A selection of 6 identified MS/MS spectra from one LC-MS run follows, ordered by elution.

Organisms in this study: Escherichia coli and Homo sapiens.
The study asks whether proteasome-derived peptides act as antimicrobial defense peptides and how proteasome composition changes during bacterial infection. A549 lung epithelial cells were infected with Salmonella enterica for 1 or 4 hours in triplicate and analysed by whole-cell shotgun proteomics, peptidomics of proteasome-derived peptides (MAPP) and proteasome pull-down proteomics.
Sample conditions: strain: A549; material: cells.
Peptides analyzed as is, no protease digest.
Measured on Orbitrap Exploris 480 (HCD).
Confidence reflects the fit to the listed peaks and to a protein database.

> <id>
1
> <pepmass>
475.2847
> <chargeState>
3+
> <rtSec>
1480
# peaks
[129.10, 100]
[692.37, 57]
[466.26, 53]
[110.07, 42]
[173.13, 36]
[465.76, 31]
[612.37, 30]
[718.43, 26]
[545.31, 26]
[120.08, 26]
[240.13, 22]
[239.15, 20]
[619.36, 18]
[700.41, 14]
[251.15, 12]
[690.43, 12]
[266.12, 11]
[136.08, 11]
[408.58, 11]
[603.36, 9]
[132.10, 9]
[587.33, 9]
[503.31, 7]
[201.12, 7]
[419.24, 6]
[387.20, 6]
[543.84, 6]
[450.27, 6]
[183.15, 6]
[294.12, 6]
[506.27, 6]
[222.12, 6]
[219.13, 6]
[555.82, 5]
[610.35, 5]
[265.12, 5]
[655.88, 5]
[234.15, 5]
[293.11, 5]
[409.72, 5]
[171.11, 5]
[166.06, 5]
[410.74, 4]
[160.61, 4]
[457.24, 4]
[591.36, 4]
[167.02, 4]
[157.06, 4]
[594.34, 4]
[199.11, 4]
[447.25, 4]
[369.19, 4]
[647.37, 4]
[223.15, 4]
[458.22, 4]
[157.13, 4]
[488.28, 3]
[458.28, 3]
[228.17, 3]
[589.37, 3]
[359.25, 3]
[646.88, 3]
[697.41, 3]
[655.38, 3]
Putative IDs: {"SLHQVRKKLDSL": "probable, 90%"}
Source protein: Translational activator of cytochrome c oxidase 1 (TACO1, Q9BSH4)
Residues: 238-249
Ion assignments: imm(H) 110.07, y1 132.10, a2 173.13, b2 201.12, y2 219.13, y10 3+ 408.58, y4 447.25, y9 2+ 543.84, b10 2+ 603.36, y10 2+ 612.37, b11 2+ 646.88

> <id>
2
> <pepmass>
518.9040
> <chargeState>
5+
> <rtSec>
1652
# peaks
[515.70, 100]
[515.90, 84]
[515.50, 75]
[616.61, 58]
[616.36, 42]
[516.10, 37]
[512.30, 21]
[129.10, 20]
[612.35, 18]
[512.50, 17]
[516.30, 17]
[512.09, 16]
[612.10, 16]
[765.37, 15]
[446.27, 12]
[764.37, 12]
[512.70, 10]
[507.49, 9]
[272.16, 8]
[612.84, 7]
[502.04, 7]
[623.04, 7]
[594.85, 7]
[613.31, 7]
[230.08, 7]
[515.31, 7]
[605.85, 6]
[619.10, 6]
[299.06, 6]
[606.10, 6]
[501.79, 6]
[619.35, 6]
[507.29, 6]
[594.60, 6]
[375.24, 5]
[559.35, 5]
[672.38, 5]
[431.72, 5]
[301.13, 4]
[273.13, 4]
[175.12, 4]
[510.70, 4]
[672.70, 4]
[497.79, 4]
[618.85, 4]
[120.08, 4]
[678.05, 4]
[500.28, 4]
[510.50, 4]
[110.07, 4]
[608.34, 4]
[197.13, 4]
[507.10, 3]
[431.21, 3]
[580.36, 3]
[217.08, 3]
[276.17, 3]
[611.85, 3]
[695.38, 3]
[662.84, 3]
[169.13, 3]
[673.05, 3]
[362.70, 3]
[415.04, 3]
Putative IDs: {"KSGRSAHQVARYRPRAPIIAVTR": "probable, 90%"}
Source protein: Pyruvate kinase PKM (PKM, P14618)
Residues: 433-455
Ion assignments: imm(H) 110.07, y1 175.12, y2 276.17, b7 2+ 362.70, y3 375.24, y4 446.27, precursor-H2O 5+ 515.31, precursor-NH3 5+ 515.50, precursor-NH3 5+ iso1 515.70, precursor-NH3 5+ iso2 515.90, precursor-NH3 5+ iso3 516.10, y5 559.35, y15 3+ 580.36, y16 3+ 623.04, b12-NH3 2+ 662.84, b18 3+ 678.05

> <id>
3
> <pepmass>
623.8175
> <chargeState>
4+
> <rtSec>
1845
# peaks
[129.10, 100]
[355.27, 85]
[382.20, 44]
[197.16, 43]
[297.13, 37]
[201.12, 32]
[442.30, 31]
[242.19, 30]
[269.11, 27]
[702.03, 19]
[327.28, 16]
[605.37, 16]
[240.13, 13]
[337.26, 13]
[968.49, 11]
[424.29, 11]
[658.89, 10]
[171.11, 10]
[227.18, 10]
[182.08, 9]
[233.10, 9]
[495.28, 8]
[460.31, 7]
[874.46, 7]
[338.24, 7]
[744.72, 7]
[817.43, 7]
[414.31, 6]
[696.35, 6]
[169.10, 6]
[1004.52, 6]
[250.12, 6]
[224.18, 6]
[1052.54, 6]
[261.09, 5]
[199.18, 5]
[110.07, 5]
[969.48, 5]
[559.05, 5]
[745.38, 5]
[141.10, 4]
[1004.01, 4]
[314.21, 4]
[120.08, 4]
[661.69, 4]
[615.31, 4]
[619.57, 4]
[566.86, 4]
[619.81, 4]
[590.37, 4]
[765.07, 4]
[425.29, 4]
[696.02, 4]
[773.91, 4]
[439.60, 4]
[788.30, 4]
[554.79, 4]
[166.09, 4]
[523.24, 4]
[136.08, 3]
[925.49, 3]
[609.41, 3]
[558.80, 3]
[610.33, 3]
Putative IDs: {"MEKPASTNSDDVRDEKVKVLKC": "probable, 90%"}
Source protein: Glucose-6-phosphate 1-dehydrogenase (G6PD, P11413)
Residues: 273-294
Ion assignments: a2 233.10, y2 250.12, b2 261.09, y11 3+ 439.60, y20 4+ 558.80, y20 4+ iso1 559.05, y5 590.37, y11 2+ 658.89, y19 3+ 702.03, y20 3+ 744.72, y13 2+ 773.91, y14 2+ 817.43, y15 2+ 874.46, y17 2+ 968.49, y18 2+ 1004.01, y19 2+ 1052.54

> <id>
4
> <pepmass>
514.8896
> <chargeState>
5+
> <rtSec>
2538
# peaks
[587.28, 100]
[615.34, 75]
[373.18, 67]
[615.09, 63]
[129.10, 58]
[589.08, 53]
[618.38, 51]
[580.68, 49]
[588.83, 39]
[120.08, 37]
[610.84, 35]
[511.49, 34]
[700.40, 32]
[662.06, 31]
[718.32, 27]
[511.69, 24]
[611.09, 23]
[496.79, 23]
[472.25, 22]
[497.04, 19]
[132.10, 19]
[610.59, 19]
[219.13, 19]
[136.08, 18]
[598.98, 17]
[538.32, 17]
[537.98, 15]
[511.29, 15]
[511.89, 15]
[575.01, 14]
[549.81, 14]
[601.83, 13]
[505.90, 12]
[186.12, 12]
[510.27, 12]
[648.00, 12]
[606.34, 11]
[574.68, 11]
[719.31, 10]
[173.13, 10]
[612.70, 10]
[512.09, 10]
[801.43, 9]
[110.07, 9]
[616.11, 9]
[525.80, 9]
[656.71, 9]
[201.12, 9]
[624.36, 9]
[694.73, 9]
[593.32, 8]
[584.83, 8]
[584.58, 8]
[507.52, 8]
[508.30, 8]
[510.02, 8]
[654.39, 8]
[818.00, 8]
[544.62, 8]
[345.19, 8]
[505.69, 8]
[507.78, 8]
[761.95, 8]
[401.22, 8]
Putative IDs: {"RSEVDMLKIRSEFKRKYGKSL": "probable, 90%"}
Ion assignments: imm(F) 120.08, y1 132.10, imm(Y) 136.08, internal GK 186.12, y2-H2O 201.12, y2 219.13, a3 345.19, b3 373.18, b4 472.25, precursor-H2O 5+ 511.29, precursor-NH3 5+ 511.49, precursor-NH3 5+ iso1 511.69, precursor-NH3 5+ iso2 511.89, precursor-NH3 5+ iso3 512.09, y13 3+ 537.98, y13 3+ iso1 538.32, y14 3+ 580.68, b5 587.28, b10-NH3 2+ 606.34, y15 3+ 618.38, y16 3+ 662.06, y17 3+ 700.40, b6 718.32

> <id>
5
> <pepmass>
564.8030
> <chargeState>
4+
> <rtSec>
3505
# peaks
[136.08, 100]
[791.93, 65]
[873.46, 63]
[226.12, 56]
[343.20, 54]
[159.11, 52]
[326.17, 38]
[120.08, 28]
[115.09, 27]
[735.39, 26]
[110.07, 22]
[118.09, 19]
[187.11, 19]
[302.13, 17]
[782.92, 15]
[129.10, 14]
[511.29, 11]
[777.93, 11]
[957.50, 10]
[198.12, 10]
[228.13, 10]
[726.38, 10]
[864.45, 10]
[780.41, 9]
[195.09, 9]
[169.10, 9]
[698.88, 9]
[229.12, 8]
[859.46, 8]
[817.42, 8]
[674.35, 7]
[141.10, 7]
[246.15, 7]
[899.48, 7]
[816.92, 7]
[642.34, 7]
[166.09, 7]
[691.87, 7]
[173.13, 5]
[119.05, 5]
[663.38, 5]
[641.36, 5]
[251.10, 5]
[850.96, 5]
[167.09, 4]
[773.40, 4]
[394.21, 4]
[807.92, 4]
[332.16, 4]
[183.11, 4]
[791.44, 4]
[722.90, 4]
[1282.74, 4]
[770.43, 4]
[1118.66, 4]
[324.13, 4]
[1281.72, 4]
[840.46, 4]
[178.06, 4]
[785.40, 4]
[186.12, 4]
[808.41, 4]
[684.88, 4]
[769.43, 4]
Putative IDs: {"SVDYGKKSKLEFSIYPAPQV": "probable, 90%"}
Ion assignments: y1 118.09, imm(F) 120.08, imm(Y) 136.08, a2 159.11, b2-H2O 169.10, internal GK 186.12, b2 187.11, internal PQ-CO 198.12, internal PQ 226.12, y2-H2O 228.13, y2-NH3 229.12, y2 246.15, b3 302.13, y3-NH3 326.17, y3 343.20, internal PAPQ 394.21, y5 511.29, y6 674.35, b12 2+ 691.87, b13-H2O 2+ 726.38, b13 2+ 735.39, b14-H2O 2+ 782.92, b14 2+ 791.93, b15-H2O 2+ 864.45, b15 2+ 873.46, b17 2+ 957.50

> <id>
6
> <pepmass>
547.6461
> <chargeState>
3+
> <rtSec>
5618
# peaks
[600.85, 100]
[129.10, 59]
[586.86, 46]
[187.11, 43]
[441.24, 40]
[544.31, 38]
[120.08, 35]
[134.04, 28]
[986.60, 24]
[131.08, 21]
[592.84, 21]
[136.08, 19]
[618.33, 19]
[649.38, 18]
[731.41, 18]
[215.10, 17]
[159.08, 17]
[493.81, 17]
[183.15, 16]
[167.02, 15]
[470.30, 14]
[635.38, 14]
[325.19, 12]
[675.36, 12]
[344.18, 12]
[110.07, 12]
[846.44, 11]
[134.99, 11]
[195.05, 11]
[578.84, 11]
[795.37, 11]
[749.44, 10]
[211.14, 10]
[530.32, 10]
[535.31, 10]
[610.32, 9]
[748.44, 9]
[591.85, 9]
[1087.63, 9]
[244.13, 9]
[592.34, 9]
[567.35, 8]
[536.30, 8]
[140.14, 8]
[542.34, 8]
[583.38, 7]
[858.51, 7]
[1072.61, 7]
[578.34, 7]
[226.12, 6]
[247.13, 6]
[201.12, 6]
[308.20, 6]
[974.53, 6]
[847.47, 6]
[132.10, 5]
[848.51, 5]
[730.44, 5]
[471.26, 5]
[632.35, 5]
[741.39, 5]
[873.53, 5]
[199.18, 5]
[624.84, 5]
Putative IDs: {"DVKQFIDKLLPPID": "secure, 99%"}
Source protein: Acyl-protein thioesterase 1 (LYPLA1, O75608)
Residues: 217-230
Ion assignments: imm(F) 120.08, y1 134.04, internal LP-CO 183.15, a2 187.11, internal LP 211.14, b2 215.10, internal DK 244.13, y2 247.13, internal LPP 308.20, b3-H2O 325.19, y3 344.18, y4 441.24, internal IDKL 470.30, b4 471.26, b9-H2O 2+ 535.31, b9 2+ 544.31, b10-H2O 2+ 591.85, b10-NH3 2+ 592.34, b10 2+ 600.85, b5 618.33, b11 2+ 649.38, b6 731.41, b7 846.44, b8 974.53, b9 1087.63